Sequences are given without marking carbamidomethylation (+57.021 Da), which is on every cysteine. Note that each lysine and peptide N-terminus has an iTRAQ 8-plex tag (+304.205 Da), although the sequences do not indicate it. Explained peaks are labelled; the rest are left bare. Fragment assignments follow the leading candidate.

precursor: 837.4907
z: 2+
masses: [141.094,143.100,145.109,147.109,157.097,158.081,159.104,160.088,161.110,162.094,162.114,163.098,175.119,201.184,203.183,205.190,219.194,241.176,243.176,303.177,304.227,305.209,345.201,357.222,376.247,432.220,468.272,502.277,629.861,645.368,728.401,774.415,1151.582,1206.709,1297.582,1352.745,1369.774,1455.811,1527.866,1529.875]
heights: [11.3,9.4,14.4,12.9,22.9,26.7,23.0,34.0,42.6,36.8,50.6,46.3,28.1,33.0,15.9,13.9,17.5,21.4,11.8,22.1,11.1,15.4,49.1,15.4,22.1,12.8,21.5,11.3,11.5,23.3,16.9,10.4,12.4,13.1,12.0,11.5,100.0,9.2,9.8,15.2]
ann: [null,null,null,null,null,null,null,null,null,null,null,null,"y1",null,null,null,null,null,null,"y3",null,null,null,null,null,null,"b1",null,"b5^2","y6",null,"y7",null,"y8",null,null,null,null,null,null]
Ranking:
1. YKETQIAGR	strong, 90%
Modifications: only the fixed ones
Precursor mass error: -3.2 ppm
Bond coverage: 6 of 8
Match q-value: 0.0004
From protein: Uncharacterized protein (PTTT1_LOCUS3640, A0A8J9X0G5)
Observed mass: 1672.967 Da
Order not shown by the fragments: T4-Q5, A7-G8

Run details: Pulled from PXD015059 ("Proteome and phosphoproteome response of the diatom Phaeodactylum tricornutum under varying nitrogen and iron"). Material from Phaeodactylum tricornutum was analysed. Digestion was done with trypsin. Instrument used: LTQ Orbitrap Velos.